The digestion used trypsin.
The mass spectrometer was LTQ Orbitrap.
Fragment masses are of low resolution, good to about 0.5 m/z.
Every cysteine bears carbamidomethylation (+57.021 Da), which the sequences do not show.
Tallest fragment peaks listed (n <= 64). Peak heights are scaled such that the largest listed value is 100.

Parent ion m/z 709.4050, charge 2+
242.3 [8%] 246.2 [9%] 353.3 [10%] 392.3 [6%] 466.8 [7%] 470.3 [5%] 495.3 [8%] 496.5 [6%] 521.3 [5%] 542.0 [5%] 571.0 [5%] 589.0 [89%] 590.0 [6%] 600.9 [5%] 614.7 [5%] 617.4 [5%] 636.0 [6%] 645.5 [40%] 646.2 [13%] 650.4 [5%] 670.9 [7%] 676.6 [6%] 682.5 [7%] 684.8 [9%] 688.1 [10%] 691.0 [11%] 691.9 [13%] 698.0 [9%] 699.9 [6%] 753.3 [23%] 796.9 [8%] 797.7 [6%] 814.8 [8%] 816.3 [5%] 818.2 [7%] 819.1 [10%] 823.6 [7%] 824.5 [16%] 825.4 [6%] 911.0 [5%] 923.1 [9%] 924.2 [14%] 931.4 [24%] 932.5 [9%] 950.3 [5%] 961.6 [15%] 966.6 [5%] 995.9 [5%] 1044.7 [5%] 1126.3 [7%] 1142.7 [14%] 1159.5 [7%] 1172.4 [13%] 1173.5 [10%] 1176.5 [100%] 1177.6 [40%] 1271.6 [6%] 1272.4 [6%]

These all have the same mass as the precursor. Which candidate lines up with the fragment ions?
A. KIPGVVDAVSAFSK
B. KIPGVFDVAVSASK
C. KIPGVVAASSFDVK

C fits best. b and y ion matches: 10 for A, 9 for B and 15 for C.

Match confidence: confident, 99%
Peak annotations: 246.2: y2; 682.5: y6; 753.3: y7; 824.5: y8; 1176.5: y12; 589.0: y12^2+; 645.5: y13^2+; 242.3: b2; 495.3: b5; 823.6: b9; 1172.4: b12; 1159.5: y12-NH3; 825.4: y8 isotope; 1173.5: b12 isotope; 1177.6: y12 isotope